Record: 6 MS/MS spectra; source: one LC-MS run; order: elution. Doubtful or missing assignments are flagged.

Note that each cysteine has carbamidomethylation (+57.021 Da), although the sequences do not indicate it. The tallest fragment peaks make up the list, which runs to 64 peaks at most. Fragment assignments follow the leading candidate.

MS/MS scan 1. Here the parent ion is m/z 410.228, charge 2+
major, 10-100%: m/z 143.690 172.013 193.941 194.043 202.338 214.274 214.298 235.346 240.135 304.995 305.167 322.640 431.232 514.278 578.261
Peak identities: 431.232 [y_4], 578.261 [y_5]
Likeliest peptide: IKM(ox)QGAR (fairly high)
Modified residues: oxidation on M3; Elemental formula: C33H62N12O10S; Intensity explained: 11%; Protein's organism: Mycobacterium tuberculosis; Observed mass: 818.441 Da

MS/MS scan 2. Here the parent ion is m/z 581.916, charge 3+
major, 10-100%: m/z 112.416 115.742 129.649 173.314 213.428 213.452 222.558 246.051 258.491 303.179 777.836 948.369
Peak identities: 303.179 [y_2], 948.369 [y_8]
Likeliest peptide: ATSGDNHLGGDDWDQR (low)
Observed mass: 1742.726 Da

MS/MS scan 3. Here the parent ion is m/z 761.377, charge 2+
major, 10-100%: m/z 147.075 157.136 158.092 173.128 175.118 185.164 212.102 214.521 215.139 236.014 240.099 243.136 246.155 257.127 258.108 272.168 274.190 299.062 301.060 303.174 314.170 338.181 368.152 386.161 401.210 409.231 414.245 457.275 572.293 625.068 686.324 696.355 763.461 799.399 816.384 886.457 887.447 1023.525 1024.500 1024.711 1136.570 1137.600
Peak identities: 158.092 [y_1-NH3], 175.118 [y_1], 240.099 [b_2-H2O], 258.108 [b_2], 338.181 [y_2], 368.152 [b_3-H2O], 386.161 [b_3], 572.293 [y_4], 686.324 [y_5], 799.399 [y_6], 886.457 [y_7], 1136.570 [y_9]
Likeliest peptide: EQQLHSLNYAYR (high)
Modified residues: none; Elemental formula: C67H100N20O21; Intensity explained: 40%; Protein's organism: Mycobacterium tuberculosis; Observed mass: 1520.739 Da

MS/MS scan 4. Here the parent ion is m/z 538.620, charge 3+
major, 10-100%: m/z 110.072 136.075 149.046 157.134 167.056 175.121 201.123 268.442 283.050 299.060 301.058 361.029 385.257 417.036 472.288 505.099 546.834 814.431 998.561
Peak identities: 110.072 [immonium H], 136.075 [immonium Y], 157.134 [a_2], 175.121 [y_1], 385.257 [y_3], 472.288 [y_4], 814.431 [y_8], 998.561 [y_10]
Likeliest peptide: IAMYHALGEGVSPIR (fairly high)
Modified residues: none; Elemental formula: C72H116N20O20S; Intensity explained: 28%; Protein's organism: Mycobacterium tuberculosis; Observed mass: 1612.838 Da

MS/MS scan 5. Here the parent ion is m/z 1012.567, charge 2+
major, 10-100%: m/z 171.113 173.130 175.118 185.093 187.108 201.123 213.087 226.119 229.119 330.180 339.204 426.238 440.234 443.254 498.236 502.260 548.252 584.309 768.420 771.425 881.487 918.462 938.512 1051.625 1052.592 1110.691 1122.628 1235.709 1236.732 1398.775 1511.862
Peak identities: 171.113 [internal LG], 173.130 [a_2], 175.118 [y_1], 187.108 [internal VS], 201.123 [b_2], 226.119 [internal PQ], 440.234 [y_3], 502.260 [internal PQLY], 768.420 [y_7], 881.487 [y_8], 938.512 [y_9], 1122.628 [y_11], 1235.709 [y_12], 1398.775 [y_13], 1511.862 [y_14]
Likeliest peptide: TVSPQLYIALGISGAIQHR (high)
Modified residues: none; Elemental formula: C91H150N26O26; Intensity explained: 62%; Protein's organism: Mycobacterium tuberculosis; Observed mass: 2023.119 Da

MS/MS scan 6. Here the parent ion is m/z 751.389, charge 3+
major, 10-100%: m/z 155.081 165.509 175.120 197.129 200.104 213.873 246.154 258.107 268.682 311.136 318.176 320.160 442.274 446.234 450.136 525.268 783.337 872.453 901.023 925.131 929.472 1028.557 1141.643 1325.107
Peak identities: 155.081 [a_2], 175.120 [y_1], 200.104 [internal AQ], 246.154 [y_2], 258.107 [internal QE], 311.136 [b_3], 446.234 [y_4], 525.268 [b_5], 872.453 [y_9], 929.472 [y_10], 1028.557 [y_11], 1141.643 [y_12]
Likeliest peptide: (pyro)-QAQITQEISEIVGGANALAEAR (fairly high)
Modified residues: cyclisation to pyroglutamate on the N-terminus; Elemental formula: C95H158N28O35; Intensity explained: 62%; Protein's organism: Mycobacterium tuberculosis; Observed mass: 2251.145 Da

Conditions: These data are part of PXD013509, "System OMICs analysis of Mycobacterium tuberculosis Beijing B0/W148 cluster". Biological source: Mycobacterium tuberculosis. Proteogenomic and multi-omics characterisation of Mycobacterium tuberculosis strain RUS_B0, a representative of the Beijing B0/W148 cluster, compared with reference strain H37Rv. Label-free proteomics of cultured cells was combined with genome and RNA-seq data to find expression differences, correct gene start sites and identify new genes; the H37Rv proteome came from a separate dataset. Proteolysis: trypsin. Instrument = Q Exactive.